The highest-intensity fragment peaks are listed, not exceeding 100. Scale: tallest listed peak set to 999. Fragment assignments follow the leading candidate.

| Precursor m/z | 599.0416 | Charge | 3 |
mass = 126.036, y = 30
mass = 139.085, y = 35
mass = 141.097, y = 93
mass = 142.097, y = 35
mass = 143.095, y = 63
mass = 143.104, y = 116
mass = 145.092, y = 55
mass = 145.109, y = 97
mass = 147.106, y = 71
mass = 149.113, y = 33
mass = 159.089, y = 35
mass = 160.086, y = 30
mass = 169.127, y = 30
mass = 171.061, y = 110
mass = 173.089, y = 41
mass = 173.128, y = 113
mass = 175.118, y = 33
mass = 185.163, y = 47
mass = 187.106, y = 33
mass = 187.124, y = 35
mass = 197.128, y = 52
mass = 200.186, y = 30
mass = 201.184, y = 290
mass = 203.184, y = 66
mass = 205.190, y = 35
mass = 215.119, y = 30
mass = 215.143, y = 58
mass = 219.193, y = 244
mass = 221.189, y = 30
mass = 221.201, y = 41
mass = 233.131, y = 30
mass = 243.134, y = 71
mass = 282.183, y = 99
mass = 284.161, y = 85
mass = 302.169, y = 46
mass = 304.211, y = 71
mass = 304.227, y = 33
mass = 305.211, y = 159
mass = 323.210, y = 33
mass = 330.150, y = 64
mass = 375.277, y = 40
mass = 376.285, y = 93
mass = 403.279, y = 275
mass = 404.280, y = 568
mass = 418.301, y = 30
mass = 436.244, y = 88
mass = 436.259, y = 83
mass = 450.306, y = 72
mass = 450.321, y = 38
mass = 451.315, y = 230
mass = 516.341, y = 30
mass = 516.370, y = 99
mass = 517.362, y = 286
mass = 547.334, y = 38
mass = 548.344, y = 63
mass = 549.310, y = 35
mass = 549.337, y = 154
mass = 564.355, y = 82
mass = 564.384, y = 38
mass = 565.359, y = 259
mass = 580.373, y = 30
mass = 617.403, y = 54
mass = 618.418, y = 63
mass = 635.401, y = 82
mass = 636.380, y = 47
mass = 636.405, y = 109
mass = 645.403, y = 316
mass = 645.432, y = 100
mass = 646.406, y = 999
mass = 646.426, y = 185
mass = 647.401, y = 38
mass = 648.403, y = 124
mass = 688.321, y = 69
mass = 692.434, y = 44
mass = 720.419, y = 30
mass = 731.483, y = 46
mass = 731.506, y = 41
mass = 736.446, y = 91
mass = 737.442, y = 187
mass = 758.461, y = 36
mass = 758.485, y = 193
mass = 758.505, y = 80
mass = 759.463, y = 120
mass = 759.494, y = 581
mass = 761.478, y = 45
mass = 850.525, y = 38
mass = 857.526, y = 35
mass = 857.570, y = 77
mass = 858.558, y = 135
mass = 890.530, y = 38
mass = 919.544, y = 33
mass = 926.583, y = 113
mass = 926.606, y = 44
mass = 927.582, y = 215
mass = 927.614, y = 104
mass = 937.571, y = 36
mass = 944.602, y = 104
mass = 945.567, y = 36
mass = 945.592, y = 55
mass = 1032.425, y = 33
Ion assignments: 451.315 = y1+ +K[+304.2054] | 565.359 = y2+ +N | 636.405 = y3+ +A | 737.442 = y4+ +T | 850.525 = y5+ +I | 937.571 = y6+ +S | 404.280 = b1+ +[+304.2054]-V | 517.362 = b2+ +L | 646.406 = b3+ +E | 759.494 = b4+ +L | 858.558 = b5+ +V | 945.592 = b6+ +S | 548.344 = y2-NH3+ | 720.419 = y4-NH3+ | 919.544 = y6-H2O+ | 927.582 = b6-H2O+ | 376.285 = a1+ | 618.418 = a3+ | 284.161 = SIT-H2O internal | 302.169 = SIT internal | 305.211 = tag ion
ID: [+304.2054]-VLELVSITANK[+304.2054]
Conf.: 0.99
Alternative assignments: none in contention
Modified residues: an iTRAQ 8-plex tag on the N-terminus and an iTRAQ 8-plex tag on K11
Calculated mass: 1794.1076 Da
Mass error: -2.6 ppm
Backbone bonds with an ion: 10 of 10
Source protein: Serine hydroxymethyltransferase, mitochondrial (Shmt2, Q9CZN7)
Position in protein: 399-409
Species: Mus musculus
Order not shown by the fragments: none

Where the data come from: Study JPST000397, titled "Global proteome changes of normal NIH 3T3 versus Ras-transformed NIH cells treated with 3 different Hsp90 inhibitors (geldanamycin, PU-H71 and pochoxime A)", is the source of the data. The sample under study is from Mus musculus. The protein sample was treated with trypsin for digestion. The mass spectrometer used for acquisition was TripleTOF 5600.